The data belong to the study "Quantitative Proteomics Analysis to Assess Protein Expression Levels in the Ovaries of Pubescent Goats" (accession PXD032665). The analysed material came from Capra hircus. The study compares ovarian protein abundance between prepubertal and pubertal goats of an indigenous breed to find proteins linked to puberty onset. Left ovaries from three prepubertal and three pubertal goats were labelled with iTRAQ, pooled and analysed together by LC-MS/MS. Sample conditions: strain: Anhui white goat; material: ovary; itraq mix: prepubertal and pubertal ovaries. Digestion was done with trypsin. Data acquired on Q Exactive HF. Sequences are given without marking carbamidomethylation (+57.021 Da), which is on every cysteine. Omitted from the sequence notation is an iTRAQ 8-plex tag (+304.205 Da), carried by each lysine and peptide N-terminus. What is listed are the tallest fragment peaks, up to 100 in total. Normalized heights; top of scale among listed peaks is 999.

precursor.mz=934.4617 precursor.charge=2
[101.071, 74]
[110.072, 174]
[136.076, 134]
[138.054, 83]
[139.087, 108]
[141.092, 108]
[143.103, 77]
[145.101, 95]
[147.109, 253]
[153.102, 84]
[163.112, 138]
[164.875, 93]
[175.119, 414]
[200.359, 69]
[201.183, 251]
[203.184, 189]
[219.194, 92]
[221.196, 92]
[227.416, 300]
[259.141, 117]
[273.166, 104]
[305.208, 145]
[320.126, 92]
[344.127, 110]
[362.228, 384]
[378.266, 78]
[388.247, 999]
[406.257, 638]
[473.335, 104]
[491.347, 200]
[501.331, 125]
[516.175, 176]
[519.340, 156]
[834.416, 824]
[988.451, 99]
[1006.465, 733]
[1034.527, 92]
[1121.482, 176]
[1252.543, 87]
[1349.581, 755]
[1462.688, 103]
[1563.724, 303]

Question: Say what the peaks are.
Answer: Imm-Y (136.076); y1 (175.119); y2-17 (259.141); int GN(+0.98)F (320.126); int PMD (344.127); a1 (378.266); b1 (406.257); a2 (491.347); b2-18 (501.331); int PMDGN(+0.98) (516.175); b2 (519.340); y6 (834.416); y8-18 (988.451); y8 (1006.465); b7 (1034.527); y9 (1121.482); y10 (1252.543); y11 (1349.581); y12 (1462.688)

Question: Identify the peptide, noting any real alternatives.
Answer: TIPMDGN(+0.98)FFTYTR
Reliability: 99%
Runners-up: -

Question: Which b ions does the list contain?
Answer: b1, b2 and b7.

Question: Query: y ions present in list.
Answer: y1, y6, y8, y9, y10, y11 and y12.

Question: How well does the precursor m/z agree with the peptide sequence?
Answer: That is an error of -2.2 ppm, since the calculated m/z is 934.4637.

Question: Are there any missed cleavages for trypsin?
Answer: No, none.